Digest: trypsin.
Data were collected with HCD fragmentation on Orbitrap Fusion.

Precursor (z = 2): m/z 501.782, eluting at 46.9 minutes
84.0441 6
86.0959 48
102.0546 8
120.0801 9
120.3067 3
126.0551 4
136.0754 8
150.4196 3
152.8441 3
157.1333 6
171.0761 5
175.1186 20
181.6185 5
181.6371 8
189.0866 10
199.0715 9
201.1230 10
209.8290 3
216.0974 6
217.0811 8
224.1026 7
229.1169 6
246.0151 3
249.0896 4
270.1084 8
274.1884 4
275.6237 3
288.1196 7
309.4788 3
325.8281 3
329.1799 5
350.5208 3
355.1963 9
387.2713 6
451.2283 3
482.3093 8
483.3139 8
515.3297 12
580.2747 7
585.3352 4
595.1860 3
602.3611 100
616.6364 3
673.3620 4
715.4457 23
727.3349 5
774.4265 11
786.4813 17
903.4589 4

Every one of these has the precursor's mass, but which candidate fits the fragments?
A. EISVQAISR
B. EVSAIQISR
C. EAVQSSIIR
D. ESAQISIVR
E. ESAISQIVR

Selected: E, ESAISQIVR. How many b and y ions does each candidate match? 1 for A, 2 for B, 1 for C, 7 for D and 9 for E.

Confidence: 99%
Matched peaks: 175.1186 (y1) | 274.1884 (y2) | 387.2713 (y3) | 515.3297 (y4) | 602.3611 (y5) | 715.4457 (y6) | 786.4813 (y7) | 217.0811 (b2) | 288.1196 (b3) | 585.3352 (y5-NH3) | 199.0715 (b2-H2O) | 270.1084 (b3-H2O) | 102.0546 (a1) | 189.0866 (a2) | 201.1230 (int. IS) | 216.0974 (int. SQ) | 329.1799 (int. ISQ) | 84.0441 (Imm-E-H2O) | 86.0959 (Imm-L/I)